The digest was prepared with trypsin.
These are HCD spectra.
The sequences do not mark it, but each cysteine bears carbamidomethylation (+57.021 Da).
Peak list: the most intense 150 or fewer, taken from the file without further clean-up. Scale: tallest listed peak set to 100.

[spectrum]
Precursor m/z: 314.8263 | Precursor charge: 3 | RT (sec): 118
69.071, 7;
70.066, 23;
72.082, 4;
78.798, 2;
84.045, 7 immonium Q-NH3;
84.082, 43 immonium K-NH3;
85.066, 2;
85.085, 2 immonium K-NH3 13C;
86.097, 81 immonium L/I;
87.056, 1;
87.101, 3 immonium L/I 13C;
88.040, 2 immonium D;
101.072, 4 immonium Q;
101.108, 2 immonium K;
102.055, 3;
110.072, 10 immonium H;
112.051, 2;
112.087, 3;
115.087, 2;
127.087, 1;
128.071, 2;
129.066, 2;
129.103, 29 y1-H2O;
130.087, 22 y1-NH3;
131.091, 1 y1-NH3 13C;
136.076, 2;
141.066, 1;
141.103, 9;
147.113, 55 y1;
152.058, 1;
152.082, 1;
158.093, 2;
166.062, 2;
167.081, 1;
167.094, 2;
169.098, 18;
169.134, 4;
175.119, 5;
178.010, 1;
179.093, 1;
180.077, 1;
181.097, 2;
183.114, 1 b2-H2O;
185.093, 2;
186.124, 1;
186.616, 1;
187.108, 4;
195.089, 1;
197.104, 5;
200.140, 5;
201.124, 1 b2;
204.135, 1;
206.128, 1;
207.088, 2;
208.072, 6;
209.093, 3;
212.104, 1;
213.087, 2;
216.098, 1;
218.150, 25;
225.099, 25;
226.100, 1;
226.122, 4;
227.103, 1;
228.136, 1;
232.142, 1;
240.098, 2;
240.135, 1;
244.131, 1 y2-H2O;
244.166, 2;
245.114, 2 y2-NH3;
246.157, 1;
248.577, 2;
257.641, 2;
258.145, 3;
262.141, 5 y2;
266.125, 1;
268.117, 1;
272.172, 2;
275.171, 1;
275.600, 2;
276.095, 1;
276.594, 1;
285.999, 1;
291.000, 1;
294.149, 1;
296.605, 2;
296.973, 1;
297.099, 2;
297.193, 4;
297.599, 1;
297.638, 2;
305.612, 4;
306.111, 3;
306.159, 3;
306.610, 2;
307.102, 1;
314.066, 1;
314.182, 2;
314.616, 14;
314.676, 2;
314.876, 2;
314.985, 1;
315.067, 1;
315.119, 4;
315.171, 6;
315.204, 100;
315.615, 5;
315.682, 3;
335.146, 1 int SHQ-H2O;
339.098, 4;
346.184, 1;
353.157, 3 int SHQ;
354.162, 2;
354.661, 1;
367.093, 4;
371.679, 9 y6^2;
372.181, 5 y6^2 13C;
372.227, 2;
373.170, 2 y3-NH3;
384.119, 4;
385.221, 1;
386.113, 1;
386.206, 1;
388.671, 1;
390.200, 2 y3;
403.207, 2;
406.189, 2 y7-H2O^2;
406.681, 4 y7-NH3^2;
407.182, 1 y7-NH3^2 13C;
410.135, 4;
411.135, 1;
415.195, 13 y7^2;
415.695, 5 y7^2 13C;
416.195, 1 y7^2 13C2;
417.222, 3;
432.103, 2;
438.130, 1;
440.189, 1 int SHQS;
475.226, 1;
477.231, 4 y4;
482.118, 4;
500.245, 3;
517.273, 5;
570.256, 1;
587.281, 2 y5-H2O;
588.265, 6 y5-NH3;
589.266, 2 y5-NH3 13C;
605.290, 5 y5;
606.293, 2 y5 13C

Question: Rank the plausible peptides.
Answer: ISHQSQDK
ID confidence: 99%

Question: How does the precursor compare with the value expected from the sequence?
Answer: Using the theoretical m/z of 314.8262, one obtains an error of +0.4 ppm.

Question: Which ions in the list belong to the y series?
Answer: y1, y2, y3, y4, y5, y6 and y7.